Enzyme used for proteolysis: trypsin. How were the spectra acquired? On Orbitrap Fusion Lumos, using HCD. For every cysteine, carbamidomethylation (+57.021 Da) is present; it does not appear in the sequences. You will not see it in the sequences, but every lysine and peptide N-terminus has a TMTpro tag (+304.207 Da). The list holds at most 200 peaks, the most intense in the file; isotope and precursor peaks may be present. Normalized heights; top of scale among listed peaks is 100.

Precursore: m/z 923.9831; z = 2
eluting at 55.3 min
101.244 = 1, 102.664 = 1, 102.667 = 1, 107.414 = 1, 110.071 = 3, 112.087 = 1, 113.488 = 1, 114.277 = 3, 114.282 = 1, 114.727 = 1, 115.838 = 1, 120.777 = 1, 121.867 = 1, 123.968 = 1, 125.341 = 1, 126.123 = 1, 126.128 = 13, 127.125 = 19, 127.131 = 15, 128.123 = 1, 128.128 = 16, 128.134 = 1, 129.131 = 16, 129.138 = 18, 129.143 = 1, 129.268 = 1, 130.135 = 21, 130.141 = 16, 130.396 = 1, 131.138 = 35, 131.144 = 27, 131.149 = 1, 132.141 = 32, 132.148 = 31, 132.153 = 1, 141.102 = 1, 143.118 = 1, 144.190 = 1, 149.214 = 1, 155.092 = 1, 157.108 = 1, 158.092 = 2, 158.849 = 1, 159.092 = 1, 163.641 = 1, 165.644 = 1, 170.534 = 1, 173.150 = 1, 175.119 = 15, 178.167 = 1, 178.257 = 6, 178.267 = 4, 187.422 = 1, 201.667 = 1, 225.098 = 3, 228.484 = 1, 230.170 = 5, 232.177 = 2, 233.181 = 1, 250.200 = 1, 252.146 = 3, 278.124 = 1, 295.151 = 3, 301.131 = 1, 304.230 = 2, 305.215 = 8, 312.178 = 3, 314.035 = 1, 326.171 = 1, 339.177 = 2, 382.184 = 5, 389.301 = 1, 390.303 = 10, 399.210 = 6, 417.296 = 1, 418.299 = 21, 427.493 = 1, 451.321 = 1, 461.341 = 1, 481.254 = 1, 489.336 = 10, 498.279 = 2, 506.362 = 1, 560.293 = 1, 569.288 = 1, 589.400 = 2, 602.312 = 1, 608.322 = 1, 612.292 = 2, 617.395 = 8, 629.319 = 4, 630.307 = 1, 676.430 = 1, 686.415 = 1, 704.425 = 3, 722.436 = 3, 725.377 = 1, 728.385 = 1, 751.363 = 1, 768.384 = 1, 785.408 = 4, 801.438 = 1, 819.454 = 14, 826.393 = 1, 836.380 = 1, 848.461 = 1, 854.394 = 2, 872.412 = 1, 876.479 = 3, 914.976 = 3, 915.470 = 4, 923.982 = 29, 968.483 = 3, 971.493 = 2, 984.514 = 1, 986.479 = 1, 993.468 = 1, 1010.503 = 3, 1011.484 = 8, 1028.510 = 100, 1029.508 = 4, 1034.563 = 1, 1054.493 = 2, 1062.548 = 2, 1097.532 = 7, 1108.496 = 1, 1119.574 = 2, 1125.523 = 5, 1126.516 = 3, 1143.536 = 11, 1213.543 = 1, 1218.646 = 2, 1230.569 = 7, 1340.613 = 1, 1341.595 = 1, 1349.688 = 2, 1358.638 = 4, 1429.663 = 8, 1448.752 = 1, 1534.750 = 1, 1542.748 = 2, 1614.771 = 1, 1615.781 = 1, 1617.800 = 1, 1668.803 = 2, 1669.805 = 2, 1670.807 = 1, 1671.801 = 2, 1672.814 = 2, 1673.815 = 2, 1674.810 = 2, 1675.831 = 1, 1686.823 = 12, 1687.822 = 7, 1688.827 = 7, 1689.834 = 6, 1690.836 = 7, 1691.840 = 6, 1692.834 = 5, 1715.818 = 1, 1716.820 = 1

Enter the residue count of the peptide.
The peptide has 14 residues.

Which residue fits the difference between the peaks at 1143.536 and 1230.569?
The gap is 87.033, which matches serine (S), residue mass 87.032.

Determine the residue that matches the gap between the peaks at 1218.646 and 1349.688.
The distance between the peaks is 131.042, which fits the residue mass of methionine (M), 131.040.

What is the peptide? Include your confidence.
LAQSN(+0.98)GWGVMVSHR
Chance of being right: 0.99

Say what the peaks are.
y9 1028.51 | reporter 131.14 | reporter 132.14 | reporter 132.15 | p^2 923.98 | reporter 131.14 | b1 418.30 | reporter 130.14 | reporter 127.13 | reporter 129.14 | reporter 129.13 | reporter 130.14 | reporter 128.13 | y1 175.12 | reporter 127.13 | b5 819.45 | reporter 126.13 | y10 1143.54 | b2 489.34 | a1 390.30 | tag ion 305.22 | b3 617.40 | y9-NH3 1011.48 | y13 1429.66 | y11 1230.57 | y3 399.21 | y3-NH3 382.18 | y10-H2O 1125.52 | y9+i 1029.51 | y5 629.32 | y7 785.41 | p-NH3^2 915.47 | y12 1358.64 | y2 312.18 | y9-H2O 1010.50 | int. SH 225.10 | b4 704.43 | b6 876.48 | y2-NH3 295.15 | imm H 110.07 | p-H2O^2 914.98 | b8 1119.57 | y4 498.28 | b10 1349.69 | b9 1218.65 | y8 971.49 | a3 589.40 | y1-NH3 158.09 | y5-NH3 612.29 | b7 1062.55 | y11-NH3 1213.54 | y6 728.39 | a4 676.43 | y12-NH3 1341.60 | reporter 128.13 | y4-NH3 481.25 | b11 1448.75 | b4-H2O 686.42 | a2 461.34 | a7 1034.56 | reporter 129.14 | y12-H2O 1340.61 | imm R-NH3 112.09 | y7-NH3 768.38 | reporter 126.12 | int. GWG 301.13 | b5-H2O 801.44 | reporter 132.15 | y1-H2O 157.11 | imm W 159.09 | reporter 128.12 | reporter 131.15

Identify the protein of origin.
Alpha-enolase (Eno1, P17182), residues 359 to 372; the same sequence is also encoded elsewhere (other genes: 1).

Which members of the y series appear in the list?
y1, y2, y3, y4, y5, y6, y7, y8, y9, y10, y11, y12 and y13.